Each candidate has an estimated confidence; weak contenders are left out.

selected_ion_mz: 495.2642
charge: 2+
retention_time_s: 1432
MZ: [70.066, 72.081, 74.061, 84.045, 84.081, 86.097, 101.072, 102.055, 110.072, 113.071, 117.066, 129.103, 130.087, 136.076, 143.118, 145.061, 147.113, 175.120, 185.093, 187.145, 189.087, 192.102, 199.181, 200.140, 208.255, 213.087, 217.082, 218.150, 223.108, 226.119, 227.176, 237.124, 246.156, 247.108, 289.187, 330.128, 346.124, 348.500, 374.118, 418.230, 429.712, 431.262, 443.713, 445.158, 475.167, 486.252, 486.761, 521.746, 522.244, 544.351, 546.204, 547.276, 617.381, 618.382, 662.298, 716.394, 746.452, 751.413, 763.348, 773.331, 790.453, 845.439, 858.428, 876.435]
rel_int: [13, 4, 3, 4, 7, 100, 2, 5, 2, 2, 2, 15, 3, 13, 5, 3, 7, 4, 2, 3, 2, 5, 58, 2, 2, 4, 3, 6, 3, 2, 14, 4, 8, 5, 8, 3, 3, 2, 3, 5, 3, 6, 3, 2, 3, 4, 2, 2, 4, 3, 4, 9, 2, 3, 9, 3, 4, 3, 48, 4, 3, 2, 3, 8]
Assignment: LLTDEEAAK (almost certain)
Molecular formula: C42H72N10O17
Calculated mass: 988.5077 Da
Explained intensity: 71%
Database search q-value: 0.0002
Neutral mass: 988.514 Da
Stretches of unproven order: none
What each peak is:
147.113 y1
218.150 y2
289.187 y3
418.230 y4
547.276 y5
662.298 y6
763.348 y7
876.435 y8
227.176 b2
129.103 y1-H2O
130.087 y1-NH3
200.140 y2-H2O
858.428 y8-H2O
429.712 y8-H2O^2+
199.181 a2
486.252 parent-H2O^2+
189.087 TD-CO internal
217.082 TD internal
330.128 EEA internal
346.124 TDE internal
374.118 DEE internal
445.158 DEEA internal
475.167 TDEE internal
74.061 immonium T
84.045 immonium E-H2O
84.081 immonium K-NH3
86.097 immonium L/I
102.055 immonium E

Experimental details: The material is from Burkholderia sp. H5.7(2011). Sample details: strain: SRS-46; genome: SAMN08567954; material: cells; treatment: untreated (no uranium); dose: 0 µM uranium; time: 1 day; medium: 4 M medium with 0.04% yeast extract. Enzymatic digestion was performed using trypsin. Data acquired on Q Exactive.